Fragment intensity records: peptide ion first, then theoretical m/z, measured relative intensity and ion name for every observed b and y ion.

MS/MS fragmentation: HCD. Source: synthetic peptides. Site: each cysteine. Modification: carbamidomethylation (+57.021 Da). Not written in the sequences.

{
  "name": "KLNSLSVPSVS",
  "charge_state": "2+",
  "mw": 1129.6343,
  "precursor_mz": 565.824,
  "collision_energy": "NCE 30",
  "peakList": [[106.050,0.07,"y1"],[205.118,0.16,"y2"],[242.186,0.01,"b2"],[292.150,0.03,"y3"],[322.192,0.01,"b6++"],[356.229,0.02,"b3"],[371.727,0.02,"b7++"],[389.203,0.65,"y4"],[420.253,0.05,"b8++"],[443.261,0.01,"b4"],[463.769,0.03,"b9++"],[488.271,0.03,"y5"],[513.303,0.01,"b10++"],[556.345,0.09,"b5"],[643.377,0.11,"b6"],[742.446,1.00,"b7"],[839.499,0.01,"b8"],[926.531,0.38,"b9"],[1025.599,0.04,"b10"]]
}

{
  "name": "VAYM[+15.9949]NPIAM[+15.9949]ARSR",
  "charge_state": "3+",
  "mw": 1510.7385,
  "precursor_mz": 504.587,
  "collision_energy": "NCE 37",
  "peakList": [[171.113,0.47,"b2"],[175.119,0.46,"y1"],[262.151,0.11,"y2"],[334.176,0.22,"b3"],[354.185,0.16,"y6++"],[410.727,0.09,"y7++"],[459.253,1.00,"y8++"],[481.212,0.04,"b4"],[489.289,0.10,"y4"],[516.274,0.83,"y9++"],[589.792,0.32,"y10++"],[636.325,0.04,"y5"],[671.324,0.11,"y11++"],[706.842,0.21,"y12++"],[707.362,0.15,"y6"],[820.446,0.03,"y7"]]
}

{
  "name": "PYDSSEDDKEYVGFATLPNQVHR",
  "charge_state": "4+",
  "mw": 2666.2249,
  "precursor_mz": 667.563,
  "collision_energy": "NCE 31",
  "peakList": [[175.119,0.07,"y1"],[261.123,0.08,"b2"],[312.178,0.07,"y2"],[327.178,0.02,"y5++"],[375.704,0.48,"y6++"],[376.150,0.08,"b3"],[411.246,0.06,"y3"],[432.246,0.05,"y7++"],[463.182,0.03,"b4"],[482.770,0.02,"y8++"],[518.288,0.02,"y9++"],[539.305,0.06,"y4"],[550.214,0.01,"b5"],[583.728,0.03,"b10++"],[591.823,0.01,"y10++"],[620.333,0.03,"y11++"],[625.323,0.01,"y16+++"],[653.348,0.10,"y5"],[665.260,0.03,"b11++"],[669.867,0.01,"y12++"],[679.257,0.03,"b6"],[714.794,0.02,"b12++"],[743.304,0.10,"b13++"],[750.401,1.00,"y6"],[751.399,0.38,"y13++"],[794.284,0.05,"b7"],[803.044,0.01,"y21+++"],[816.839,0.08,"b14++"],[852.357,0.05,"b15++"],[857.398,0.02,"y22+++"],[863.485,0.07,"y7"],[902.881,0.04,"b16++"],[964.532,0.06,"y8"],[1035.569,0.03,"y9"],[1037.406,0.01,"b9"],[1166.448,0.02,"b10"],[1239.659,0.01,"y11"],[1329.512,0.02,"b11"],[1428.580,0.01,"b12"],[1485.602,0.01,"b13"]]
}

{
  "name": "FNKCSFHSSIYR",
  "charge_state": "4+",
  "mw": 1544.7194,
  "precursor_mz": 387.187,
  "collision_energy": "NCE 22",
  "peakList": [[169.595,0.01,"y2++"],[175.119,0.07,"y1"],[262.119,0.03,"b2"],[275.626,0.02,"b4++"],[307.806,0.02,"b7+++"],[313.169,0.02,"y5++"],[336.817,0.03,"b8+++"],[338.182,0.39,"y2"],[381.698,0.06,"y6++"],[428.877,0.16,"y10+++"],[451.266,0.14,"y3"],[466.891,1.00,"y11+++"],[498.749,0.11,"y8++"],[504.721,0.02,"b8++"],[538.298,0.10,"y4"],[548.237,0.11,"b9++"],[578.764,0.17,"y9++"],[625.330,0.13,"y5"],[642.811,0.02,"y10++"]]
}